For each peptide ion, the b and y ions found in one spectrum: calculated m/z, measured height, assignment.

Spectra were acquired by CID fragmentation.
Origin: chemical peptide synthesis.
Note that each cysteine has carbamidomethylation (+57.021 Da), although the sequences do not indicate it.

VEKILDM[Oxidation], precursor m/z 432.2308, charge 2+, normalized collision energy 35
  166.053:28 [y1]
  229.118:33 [b2]
  281.080:30 [y2]
  318.175:2 [y5++]
  349.708:6 [b6++]
  357.213:30 [b3]
  382.697:6 [y6++]
  394.164:14 [y3]
  470.297:12 [b4]
  507.248:9 [y4]
  583.381:26 [b5]
  635.343:100 [y5]
  698.408:43 [b6]
  764.386:22 [y6]

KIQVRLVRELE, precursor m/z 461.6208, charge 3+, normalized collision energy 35
  369.753:2 [b6++]
  507.309:4 [y8++]
  571.338:36 [y9++]
  618.401:1 [b10++]
  627.880:100 [y10++]

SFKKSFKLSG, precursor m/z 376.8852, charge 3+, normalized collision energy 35
  163.071:10 [y2]
  235.108:18 [b2]
  246.152:10 [b4++]
  276.155:13 [y3]
  289.668:9 [b5++]
  319.679:18 [y6++]
  363.203:19 [b3]
  383.727:5 [y7++]
  404.250:26 [y4]
  427.250:9 [b7++]
  447.774:100 [y8++]
  483.792:23 [b8++]
  491.298:54 [b4]
  521.308:26 [y9++]
  527.308:13 [b9++]
  551.319:22 [y5]
  638.351:18 [y6]
  766.446:7 [y7]

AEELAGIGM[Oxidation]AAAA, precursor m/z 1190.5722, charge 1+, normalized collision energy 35
  443.214:2 [b4]
  507.223:7 [y6]
  514.251:1 [b5]
  571.272:2 [b6]
  620.307:3 [y7]
  677.329:12 [y8]
  684.356:10 [b7]
  741.378:3 [b8]
  748.366:7 [y9]
  861.450:6 [y10]
  888.413:11 [b9]
  959.450:29 [b10]
  990.492:5 [y11]
  1030.487:76 [b11]
  1101.525:100 [b12]
  1119.535:2 [y12]

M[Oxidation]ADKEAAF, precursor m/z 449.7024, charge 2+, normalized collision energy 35
  166.086:53 [y1]
  219.080:8 [b2]
  237.123:21 [y2]
  308.160:2 [y3]
  331.644:3 [b6++]
  334.107:3 [b3]
  367.163:27 [b7++]
  376.185:1 [y7++]
  437.203:2 [y4]
  565.298:5 [y5]
  591.244:4 [b5]
  662.281:35 [b6]
  680.325:18 [y6]
  733.319:100 [b7]
  751.362:5 [y7]

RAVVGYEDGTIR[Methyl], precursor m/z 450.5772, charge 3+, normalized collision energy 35
  189.135:11 [y1]
  202.137:1 [y3++]
  213.645:2 [b4++]
  228.146:5 [b2]
  230.648:3 [y4++]
  242.156:3 [b5++]
  288.161:14 [y5++]
  302.219:20 [y2]
  323.687:57 [b6++]
  327.214:25 [b3]
  352.682:23 [y6++]
  388.208:100 [b7++]
  403.266:21 [y3]
  426.282:41 [b4]
  434.214:8 [y7++]
  445.722:8 [b8++]
  460.288:40 [y4]
  462.725:7 [y8++]
  474.233:17 [b9++]
  483.304:54 [b5]
  512.259:4 [y9++]
  524.757:18 [b10++]
  561.793:13 [y10++]
  575.315:79 [y5]
  581.299:9 [b11++]
  597.312:2 [y11++]
  646.367:56 [b6]
  704.357:12 [y6]
  775.410:16 [b7]

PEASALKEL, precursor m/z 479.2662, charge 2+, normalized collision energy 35
  227.103:54 [b2]
  261.145:10 [y2]
  298.140:46 [b3]
  349.198:5 [b7++]
  366.219:9 [y7++]
  385.172:9 [b4]
  389.239:35 [y3]
  413.719:100 [b8++]
  456.209:26 [b5]
  502.324:14 [y4]
  569.293:65 [b6]
  573.361:15 [y5]
  660.393:31 [y6]
  697.388:43 [b7]
  731.430:99 [y7]
  826.430:9 [b8]
  860.472:17 [y8]

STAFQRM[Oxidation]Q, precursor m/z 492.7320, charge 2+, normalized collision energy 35
  147.076:4 [y1]
  189.087:14 [b2]
  260.124:10 [b3]
  289.639:3 [y4++]
  294.112:6 [y2]
  346.180:5 [b6++]
  363.174:15 [y5++]
  398.692:100 [y6++]
  407.193:12 [b4]
  419.697:9 [b7++]
  449.216:35 [y7++]
  450.213:56 [y3]
  535.251:9 [b5]
  578.271:50 [y4]
  691.352:22 [b6]
  725.340:55 [y5]
  796.377:32 [y6]
  838.388:15 [b7]

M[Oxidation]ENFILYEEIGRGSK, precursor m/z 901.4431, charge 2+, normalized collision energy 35
  277.085:4 [b2]
  291.166:4 [y3]
  373.711:3 [y7++]
  391.128:11 [b3]
  438.233:1 [y8++]
  447.267:5 [y4]
  504.289:24 [y5]
  538.197:25 [b4]
  576.306:2 [y10++]
  617.373:29 [y6]
  632.848:7 [y11++]
  651.281:11 [b5]
  706.383:7 [y12++]
  746.416:37 [y7]
  763.404:46 [y13++]
  764.365:10 [b6]
  784.874:1 [b13++]
  827.925:4 [y14++]
  828.390:6 [b14++]
  875.458:43 [y8]
  927.428:4 [b7]
  1038.521:81 [y9]
  1056.471:5 [b8]
  1151.605:100 [y10]
  1185.513:9 [b9]
  1264.690:33 [y11]
  1298.597:5 [b10]
  1355.619:1 [b11]
  1411.758:11 [y12]
  1511.720:9 [b12]
  1525.801:5 [y13]
  1568.741:3 [b13]
  1654.844:1 [y14]
  1655.773:4 [b14]

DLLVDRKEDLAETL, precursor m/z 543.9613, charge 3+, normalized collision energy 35
  229.118:8 [b2]
  233.150:6 [y2]
  342.202:5 [b3]
  441.271:3 [b4]
  537.793:13 [y9++]
  556.298:1 [b5]
  595.307:3 [y10++]
  599.327:4 [b10++]
  634.846:8 [b11++]
  644.841:9 [y11++]
  699.367:27 [b12++]
  701.383:36 [y12++]
  749.891:100 [b13++]

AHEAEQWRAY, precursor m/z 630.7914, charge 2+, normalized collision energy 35
  182.081:1 [y1]
  209.103:44 [b2]
  253.118:3 [y2]
  338.146:39 [b3]
  409.183:33 [b4]
  504.736:63 [b8++]
  526.743:11 [y8++]
  538.226:17 [b5]
  540.255:76 [b9++]
  595.299:90 [y4]
  666.284:18 [b6]
  723.357:26 [y5]
  852.363:42 [b7]
  923.437:61 [y7]
  1008.465:3 [b8]
  1052.480:100 [y8]
  1079.502:3 [b9]

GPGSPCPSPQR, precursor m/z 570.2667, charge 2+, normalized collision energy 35
  175.119:2 [y1]
  212.103:2 [b3]
  299.135:20 [b4]
  372.677:2 [y6++]
  396.188:1 [b5]
  400.230:10 [y3]
  421.203:29 [y7++]
  464.719:10 [y8++]
  487.262:3 [y4]
  493.230:3 [y9++]
  541.756:11 [y10++]
  556.218:13 [b6]
  584.315:29 [y5]
  740.303:4 [b8]
  744.346:5 [y6]
  841.398:100 [y7]
  928.431:3 [y8]
  965.415:3 [b10]
  985.452:7 [y9]

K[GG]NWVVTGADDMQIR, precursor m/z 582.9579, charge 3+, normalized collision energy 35
  175.119:8 [y1]
  274.155:2 [y4++]
  288.203:22 [y2]
  321.672:4 [b4++]
  331.668:2 [y5++]
  357.188:10 [b2]
  371.206:17 [b5++]
  389.182:5 [y6++]
  416.262:28 [y3]
  421.730:15 [b6++]
  424.700:10 [y7++]
  450.240:14 [b7++]
  453.211:31 [y8++]
  485.759:51 [b8++]
  503.735:100 [y9++]
  543.267:36 [b3]
  547.302:30 [y4]
  553.269:33 [y10++]
  600.786:23 [b10++]
  602.803:5 [y11++]
  642.336:37 [b4]
  662.329:34 [y5]
  666.306:13 [b11++]
  695.843:11 [y12++]
  730.335:33 [b12++]
  741.404:59 [b5]
  752.864:11 [y13++]
  777.356:65 [y6]
  786.877:27 [b13++]
  842.452:21 [b6]
  848.393:17 [y7]
  899.473:7 [b7]
  905.415:25 [y8]
  970.510:4 [b8]
  1006.462:13 [y9]
  1105.531:1 [y10]